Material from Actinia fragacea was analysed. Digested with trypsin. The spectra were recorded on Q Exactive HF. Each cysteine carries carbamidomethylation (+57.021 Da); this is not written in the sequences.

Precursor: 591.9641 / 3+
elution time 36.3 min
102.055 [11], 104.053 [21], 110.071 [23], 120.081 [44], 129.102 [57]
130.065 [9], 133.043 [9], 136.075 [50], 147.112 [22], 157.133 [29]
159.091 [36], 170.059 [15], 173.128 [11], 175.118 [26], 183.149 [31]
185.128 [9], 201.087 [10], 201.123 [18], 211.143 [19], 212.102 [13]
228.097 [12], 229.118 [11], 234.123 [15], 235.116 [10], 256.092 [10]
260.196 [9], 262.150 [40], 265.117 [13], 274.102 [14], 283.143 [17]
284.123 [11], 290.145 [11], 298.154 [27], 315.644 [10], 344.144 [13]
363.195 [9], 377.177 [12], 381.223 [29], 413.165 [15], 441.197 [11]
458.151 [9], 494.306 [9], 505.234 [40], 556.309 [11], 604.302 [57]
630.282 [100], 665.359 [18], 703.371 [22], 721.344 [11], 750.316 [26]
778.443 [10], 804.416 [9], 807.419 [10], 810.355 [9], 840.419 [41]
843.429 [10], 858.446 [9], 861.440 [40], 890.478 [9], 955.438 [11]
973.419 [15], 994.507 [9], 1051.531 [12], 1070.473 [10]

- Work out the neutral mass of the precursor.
  Using (m/z − 1.00728) × 3, the mass is 1772.870 Da.

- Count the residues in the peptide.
  It contains 16 residues.

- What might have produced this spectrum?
  * WKPGEESVGTVVQDSR (very strong, 99%)

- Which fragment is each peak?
  - 604.302: y5
- 861.440: y8
- 262.150: y2
- 505.234: y4
- 159.091: immonium W
- 298.154: b2-NH3
- 175.118: y1
- 703.371: y6
- 413.165: internal PGEE
- 377.177: y3
- 102.055: immonium E
- 721.344: y14-H2O++
- 284.123: internal PGE
- 843.429: y8-H2O
- 804.416: y7
Probably mixed in: IDDPLPGADDR (2+), giving b2 229.118, y2 290.145, b3 344.144, b4 441.197, y6 630.282, y8 840.419, y9 955.438, y10 1070.473